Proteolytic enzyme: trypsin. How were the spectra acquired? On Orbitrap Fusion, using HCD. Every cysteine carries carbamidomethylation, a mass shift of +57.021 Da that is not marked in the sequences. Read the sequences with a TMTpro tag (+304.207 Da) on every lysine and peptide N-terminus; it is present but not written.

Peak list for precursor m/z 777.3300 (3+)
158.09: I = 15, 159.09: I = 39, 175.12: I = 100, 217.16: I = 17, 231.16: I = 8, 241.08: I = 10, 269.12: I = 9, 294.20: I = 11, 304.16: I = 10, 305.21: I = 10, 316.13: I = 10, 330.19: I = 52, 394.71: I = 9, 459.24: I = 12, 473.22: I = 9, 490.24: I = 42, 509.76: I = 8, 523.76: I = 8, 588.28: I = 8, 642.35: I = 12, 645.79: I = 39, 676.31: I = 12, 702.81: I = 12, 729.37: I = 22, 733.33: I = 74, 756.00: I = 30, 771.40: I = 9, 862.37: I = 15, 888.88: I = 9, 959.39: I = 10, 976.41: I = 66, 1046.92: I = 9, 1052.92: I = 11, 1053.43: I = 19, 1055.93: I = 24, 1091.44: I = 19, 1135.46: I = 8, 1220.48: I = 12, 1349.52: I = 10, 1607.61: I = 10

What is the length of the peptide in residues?
Length: 16 residues.

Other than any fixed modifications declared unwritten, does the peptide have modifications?
Yes, it carries oxidation on M2.

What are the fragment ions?
158.09 -> y1-NH3, 159.09 -> imm(W), 175.12 -> y1, 231.16 -> b1 2+, 304.16 -> y2, 305.21 -> cleaved tag, 316.13 -> internal-EW, 473.22 -> y3-NH3, 490.24 -> y3, 676.31 -> y5, 733.33 -> y6, 756.00 -> precursor-CH4SO 3+, 862.37 -> y7, 959.39 -> y8-NH3, 976.41 -> y8, 1091.44 -> y9, 1220.48 -> y10, 1349.52 -> y11, 1607.61 -> y13

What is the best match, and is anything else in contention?
RM[+15.9949]DEEEEDNEGGEWER
Assignment confidence: secure
Other contenders: n/a

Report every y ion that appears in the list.
y1, y2, y3, y5, y6, y7, y8, y9, y10, y11 and y13.